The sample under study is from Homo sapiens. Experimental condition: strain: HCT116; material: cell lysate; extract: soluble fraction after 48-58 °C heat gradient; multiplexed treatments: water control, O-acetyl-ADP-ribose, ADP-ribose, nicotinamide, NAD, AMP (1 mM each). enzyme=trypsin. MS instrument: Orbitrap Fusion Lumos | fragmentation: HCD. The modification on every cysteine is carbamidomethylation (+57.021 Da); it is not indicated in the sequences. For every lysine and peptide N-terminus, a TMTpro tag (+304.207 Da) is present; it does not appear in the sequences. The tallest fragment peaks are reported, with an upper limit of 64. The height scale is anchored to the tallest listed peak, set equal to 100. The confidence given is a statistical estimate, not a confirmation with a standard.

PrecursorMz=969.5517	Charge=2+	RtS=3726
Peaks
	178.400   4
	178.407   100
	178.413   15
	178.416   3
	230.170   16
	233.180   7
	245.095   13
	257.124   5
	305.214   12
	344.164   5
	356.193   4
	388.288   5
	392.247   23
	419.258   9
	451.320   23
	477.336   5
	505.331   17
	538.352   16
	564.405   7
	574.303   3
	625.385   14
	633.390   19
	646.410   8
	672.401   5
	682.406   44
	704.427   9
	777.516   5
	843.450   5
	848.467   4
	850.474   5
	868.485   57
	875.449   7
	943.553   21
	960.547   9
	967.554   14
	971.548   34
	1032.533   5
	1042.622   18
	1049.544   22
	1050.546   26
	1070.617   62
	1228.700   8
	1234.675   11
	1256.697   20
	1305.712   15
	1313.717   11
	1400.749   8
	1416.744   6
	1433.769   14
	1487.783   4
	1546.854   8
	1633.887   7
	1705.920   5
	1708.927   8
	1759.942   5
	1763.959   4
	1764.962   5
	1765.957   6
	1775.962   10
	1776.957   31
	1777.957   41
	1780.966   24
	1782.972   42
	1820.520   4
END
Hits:
1. SIQAD(-18.01)GLVWGSSK: probable
Formula: C75[13C]14H142N18[15N]4O25; Calculated mass: 1937.0868 Da; Precursor error: +1.1 ppm; Cleavages seen: 10 of 12; From protein: Elongation factor 1-beta (EEF1B2, P24534); Protein's organism: Homo sapiens; Precursor neutral mass: 1937.089 Da; Residues the ladder does not order: D5-L7
Peak identities: y1 = 451.320, y2 = 538.352, y3 = 625.385, y4 = 682.406, y5 = 868.485, y6 = 967.554, y9 = 1234.675, y10 = 1305.712, y11 = 1433.769, y12 = 1546.854, b1 = 392.247, b2 = 505.331, b3 = 633.390, b4 = 704.427, b7 = 971.548, b8 = 1070.617, b9 = 1256.697, b10 = 1313.717, b11 = 1400.749, b12 = 1487.783, y5-H2O = 850.474, y11-NH3 = 1416.744, a2 = 477.336, a7 = 943.553, a8 = 1042.622, a9 = 1228.700, precursor-H2O++ = 960.547, tag ion = 305.214